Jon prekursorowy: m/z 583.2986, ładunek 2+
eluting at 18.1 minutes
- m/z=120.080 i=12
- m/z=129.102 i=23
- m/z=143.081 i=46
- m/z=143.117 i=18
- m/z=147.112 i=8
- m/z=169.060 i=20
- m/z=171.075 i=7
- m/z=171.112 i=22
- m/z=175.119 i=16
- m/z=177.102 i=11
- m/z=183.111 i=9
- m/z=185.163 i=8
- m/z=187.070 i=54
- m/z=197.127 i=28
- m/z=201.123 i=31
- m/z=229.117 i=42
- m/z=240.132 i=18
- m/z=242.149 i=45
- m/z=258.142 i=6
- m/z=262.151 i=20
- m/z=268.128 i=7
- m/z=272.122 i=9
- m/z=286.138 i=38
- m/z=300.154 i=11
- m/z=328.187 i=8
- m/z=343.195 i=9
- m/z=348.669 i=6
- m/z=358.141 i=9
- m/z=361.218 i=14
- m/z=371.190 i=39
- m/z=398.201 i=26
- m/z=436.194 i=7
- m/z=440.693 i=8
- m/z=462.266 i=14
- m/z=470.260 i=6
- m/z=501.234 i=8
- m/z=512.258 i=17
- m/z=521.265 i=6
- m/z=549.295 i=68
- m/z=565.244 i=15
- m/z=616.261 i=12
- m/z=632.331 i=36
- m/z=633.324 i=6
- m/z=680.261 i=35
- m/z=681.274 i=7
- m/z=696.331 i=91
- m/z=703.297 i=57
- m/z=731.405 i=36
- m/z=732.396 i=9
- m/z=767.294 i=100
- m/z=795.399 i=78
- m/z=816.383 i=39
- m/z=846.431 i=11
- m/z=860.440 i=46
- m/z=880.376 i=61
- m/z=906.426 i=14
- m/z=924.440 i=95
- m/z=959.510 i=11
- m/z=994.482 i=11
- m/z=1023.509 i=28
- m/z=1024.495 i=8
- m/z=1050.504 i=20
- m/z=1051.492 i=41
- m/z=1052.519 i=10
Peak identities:
y1 +R 175.12
y2 +S 262.15
y3 +V 361.22
y4 +T 462.27
y5 +S 549.30
y6 +M(+15.99) 696.33
y6++ 348.67
y7 +V 795.40
y7++ 398.20
y8 +E 924.44
y9 +V 1023.51
y9++ 512.26
b2 +AA 143.08
b3 +V 242.15
b4 +E 371.19
b5 +V 470.26
y6-CH4SO 632.33
y7-CH4SO 731.41
y8-CH4SO 860.44
y8-H2O 906.43
y9-CH4SO 959.51
a4 343.20
internal AVE 300.15
internal VEV 328.19
Match: AAVEVM(+15.99)STVSR (very high)
PTMs: oxidation on M6
Precursor mass error: +1.5 ppm
Matched intensity: 48%

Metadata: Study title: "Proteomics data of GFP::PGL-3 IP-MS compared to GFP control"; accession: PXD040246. Taxon: Caenorhabditis elegans. Recorded for this sample: material: embryos; treatment: heat stress (26 °C); extract: GFP-Trap immunoprecipitation. The proteins had been digested by trypsin. How were the spectra acquired? On Orbitrap Exploris 480, using HCD.